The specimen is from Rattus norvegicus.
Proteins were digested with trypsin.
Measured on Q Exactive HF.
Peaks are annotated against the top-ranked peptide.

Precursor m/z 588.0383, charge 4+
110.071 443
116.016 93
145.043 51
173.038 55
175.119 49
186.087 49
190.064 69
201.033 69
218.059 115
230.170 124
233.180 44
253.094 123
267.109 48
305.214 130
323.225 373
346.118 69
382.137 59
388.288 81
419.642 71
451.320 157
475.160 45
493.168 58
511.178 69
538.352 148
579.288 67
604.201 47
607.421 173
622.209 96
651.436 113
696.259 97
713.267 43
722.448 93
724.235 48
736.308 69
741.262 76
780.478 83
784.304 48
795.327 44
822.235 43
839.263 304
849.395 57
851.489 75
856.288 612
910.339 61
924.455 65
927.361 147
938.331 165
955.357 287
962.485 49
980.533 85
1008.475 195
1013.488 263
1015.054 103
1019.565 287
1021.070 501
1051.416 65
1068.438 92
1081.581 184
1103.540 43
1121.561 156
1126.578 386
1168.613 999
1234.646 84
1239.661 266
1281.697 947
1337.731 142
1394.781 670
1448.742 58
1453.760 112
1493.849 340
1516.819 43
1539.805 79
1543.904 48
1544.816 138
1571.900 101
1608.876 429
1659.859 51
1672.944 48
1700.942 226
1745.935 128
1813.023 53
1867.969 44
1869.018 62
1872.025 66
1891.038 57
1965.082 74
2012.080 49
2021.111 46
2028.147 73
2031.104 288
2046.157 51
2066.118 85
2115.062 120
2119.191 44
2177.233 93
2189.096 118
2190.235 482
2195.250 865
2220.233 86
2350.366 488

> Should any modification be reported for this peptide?
Yes, the following: carbamidomethylation on C1 and a TMTpro tag on K17.

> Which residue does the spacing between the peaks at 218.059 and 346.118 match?
The difference is 128.059, which corresponds to glutamine (Q), residue mass 128.059.

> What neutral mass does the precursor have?
Taking the proton mass 1.00728 off the m/z and then multiplying by 4 gives 2348.124 Da.

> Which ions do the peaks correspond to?
451.320 [y1 +K(tmtpro)]; 607.421 [y2 +R]; 722.448 [y3 +D]; 851.489 [y4 +E]; 980.533 [y5 +E]; 1081.581 [y6 +T]; 1168.613 [y7 +S]; 1281.697 [y8 +L]; 1394.781 [y9 +L]; 1493.849 [y10 +V]; 1608.876 [y11 +D]; 1745.935 [y12 +H]; 2189.096 [y16]; 218.059 [b2 +C(cam)G]; 346.118 [b3 +Q]; 475.160 [b4 +E]; 604.201 [b5 +E]; 741.262 [b6 +H]; 856.288 [b7 +D]; 955.357 [b8 +V]; 1068.438 [b9 +L]; 2115.062 [y15-NH3]; 724.235 [b6-NH3]; 839.263 [b7-NH3]; 419.642 [b7-H2O(2+)]; 938.331 [b8-NH3]; 1051.416 [b9-NH3]; 190.064 [a2]; 713.267 [a6]; 927.361 [a8]; 186.087 [GQ internal]; 253.094 [HD internal]; 267.109 [EH internal]; 382.137 [EHD internal]; 511.178 [EEHD internal]; 110.071 [immonium H]; 305.214 [tag ion]

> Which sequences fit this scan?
{"C(cam)GQEEHDVLLSTEEDRK(tmtpro)": "99%"}

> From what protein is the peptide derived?
Testin (Tes, Q2LAP6), residues 46 to 62 (not unique: other genes encoding it, 1).

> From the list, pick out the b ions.
b2, b3, b4, b5, b6, b7, b8 and b9.

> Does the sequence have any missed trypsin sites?
1 altogether: after R16.